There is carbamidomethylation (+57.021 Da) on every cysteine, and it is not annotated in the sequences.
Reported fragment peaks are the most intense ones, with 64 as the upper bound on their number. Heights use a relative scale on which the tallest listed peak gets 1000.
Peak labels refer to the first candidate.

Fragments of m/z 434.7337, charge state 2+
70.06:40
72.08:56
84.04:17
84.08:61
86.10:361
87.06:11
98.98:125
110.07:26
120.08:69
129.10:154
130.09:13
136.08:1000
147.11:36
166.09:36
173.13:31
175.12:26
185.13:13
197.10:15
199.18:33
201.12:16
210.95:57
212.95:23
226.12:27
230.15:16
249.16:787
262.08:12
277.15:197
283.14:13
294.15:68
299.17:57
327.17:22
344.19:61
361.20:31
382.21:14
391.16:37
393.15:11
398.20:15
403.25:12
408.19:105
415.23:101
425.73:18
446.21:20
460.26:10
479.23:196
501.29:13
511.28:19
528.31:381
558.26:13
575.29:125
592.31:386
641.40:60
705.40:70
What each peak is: 147.11 is y1 +K, 294.15 is y2 +M[+15.9949], 408.19 is y3 +N, 479.23 is y4 +A, 592.31 is y5 +L, 705.40 is y6 +L, 277.15 is b2 +YL, 129.10 is y1-H2O, 130.09 is y1-NH3, 230.15 is y2-CH4SO, 344.19 is y3-CH4SO, 391.16 is y3-NH3, 415.23 is y4-CH4SO, 528.31 is y5-CH4SO, 641.40 is y6-CH4SO, 249.16 is a2, 425.73 is parent-H2O++, 185.13 is LA internal, 262.08 is NM[+15.9949] internal, 299.17 is LAN internal, 446.21 is LANM[+15.9949] internal, 84.08 is imm. K-NH3, 86.10 is imm. L/I, 87.06 is imm. N, 136.08 is imm. Y
Best hit: YLLANM[+15.9949]K - almost certain, 99%
Modifications: oxidation on M6
Formula: C39H65N9O11S
Monoisotopic mass: 867.4524 Da
Matched intensity: 83%
Bond coverage: 6 of 6
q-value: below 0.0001
Protein: Peptidase M14 domain-containing protein (SMACR_02021, A0A8S8ZUH1)
Protein positions: 417-423
Protein's organism: Sordaria macrospora
Residues whose order the peaks leave open: none

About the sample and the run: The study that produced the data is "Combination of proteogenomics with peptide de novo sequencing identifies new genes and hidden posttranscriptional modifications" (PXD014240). The biological source of the sample is Sordaria macrospora. Sample conditions: strain: R19027 (wild type); genotype: wild type; genome: PRJNA391581; material: mycelium; time: 7 days; medium: BMM liquid medium; method: trypsin digestion, pH 8. Protease used: trypsin.